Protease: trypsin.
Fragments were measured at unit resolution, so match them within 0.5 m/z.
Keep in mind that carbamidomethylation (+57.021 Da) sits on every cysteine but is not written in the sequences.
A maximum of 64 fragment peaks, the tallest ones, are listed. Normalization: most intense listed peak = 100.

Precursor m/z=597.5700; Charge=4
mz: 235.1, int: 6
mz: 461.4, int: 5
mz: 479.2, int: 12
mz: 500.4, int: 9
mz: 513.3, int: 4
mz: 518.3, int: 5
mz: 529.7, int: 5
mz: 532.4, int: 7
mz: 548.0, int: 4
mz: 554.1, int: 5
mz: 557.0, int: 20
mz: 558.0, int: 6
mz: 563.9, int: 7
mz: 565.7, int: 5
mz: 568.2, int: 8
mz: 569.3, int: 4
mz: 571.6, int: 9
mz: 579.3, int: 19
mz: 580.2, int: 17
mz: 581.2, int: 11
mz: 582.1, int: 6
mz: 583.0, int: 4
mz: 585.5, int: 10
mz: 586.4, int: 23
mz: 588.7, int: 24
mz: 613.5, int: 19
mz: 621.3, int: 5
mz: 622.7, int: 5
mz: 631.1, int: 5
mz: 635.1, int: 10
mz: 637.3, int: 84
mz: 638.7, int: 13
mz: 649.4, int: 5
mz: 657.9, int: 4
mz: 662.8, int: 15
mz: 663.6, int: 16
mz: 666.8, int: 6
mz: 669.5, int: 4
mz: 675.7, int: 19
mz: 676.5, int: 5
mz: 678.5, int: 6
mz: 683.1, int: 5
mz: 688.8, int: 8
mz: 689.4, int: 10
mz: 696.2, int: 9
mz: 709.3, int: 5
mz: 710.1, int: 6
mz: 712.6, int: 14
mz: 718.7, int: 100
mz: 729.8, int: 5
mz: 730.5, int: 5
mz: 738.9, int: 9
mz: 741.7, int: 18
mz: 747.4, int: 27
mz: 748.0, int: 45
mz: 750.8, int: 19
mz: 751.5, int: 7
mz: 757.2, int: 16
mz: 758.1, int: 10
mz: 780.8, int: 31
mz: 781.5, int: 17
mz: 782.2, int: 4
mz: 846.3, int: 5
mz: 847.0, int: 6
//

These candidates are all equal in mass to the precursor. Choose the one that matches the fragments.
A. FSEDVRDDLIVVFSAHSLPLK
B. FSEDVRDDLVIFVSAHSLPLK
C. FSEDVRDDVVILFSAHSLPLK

Candidate C.

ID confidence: high, 99%
Peak identities:
b2	235.1
b4	479.2
y9++	500.4
y10++	557.0
y11++	613.5
y17+++	637.3
b11++	638.7
y12++	662.8
y18+++	675.7
y13++	712.6
y19+++	718.7
y7-H2O or y20+++	747.4
b20+++	748.0